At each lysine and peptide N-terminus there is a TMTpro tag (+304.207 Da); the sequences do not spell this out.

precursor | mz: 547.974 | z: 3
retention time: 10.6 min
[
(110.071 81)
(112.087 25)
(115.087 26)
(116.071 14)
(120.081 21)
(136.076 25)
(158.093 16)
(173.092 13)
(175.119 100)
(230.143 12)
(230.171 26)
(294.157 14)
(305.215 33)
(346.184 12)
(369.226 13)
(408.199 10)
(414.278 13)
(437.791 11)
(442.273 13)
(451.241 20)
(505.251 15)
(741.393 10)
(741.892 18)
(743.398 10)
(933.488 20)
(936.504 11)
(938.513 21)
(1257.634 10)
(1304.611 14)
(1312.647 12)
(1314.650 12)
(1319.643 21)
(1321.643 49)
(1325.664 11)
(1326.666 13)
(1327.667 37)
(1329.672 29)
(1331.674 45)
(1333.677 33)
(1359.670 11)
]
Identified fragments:
175.12,y1 +R
346.18,y3 +GN
442.27,b1 +H
437.79,b2(2+) +K
158.09,y1-17
414.28,a1
110.07,immonium H
112.09,immonium R-17
136.08,immonium Y
305.22,intact tag
Sequence: HKQYMGNR (prob. 95%)
Chemical formula: C59[13C]14H118N18[15N]4O18S; Monoisotopic mass: 1640.9066 Da; Intensity explained: 37%; Backbone bonds with an ion: 4 of 7; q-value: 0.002; Source protein: RNA-binding protein 12 (RBM12, Q9NTZ6); Location: 491-498; Neutral mass: 1640.900 Da

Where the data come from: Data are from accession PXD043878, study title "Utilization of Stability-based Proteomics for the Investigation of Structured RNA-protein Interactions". The sample under study is from Homo sapiens. Sample details: strain: LNCaP; material: nuclear lysate. The peptides result from digestion with trypsin. Measured on Orbitrap Exploris 480 (HCD).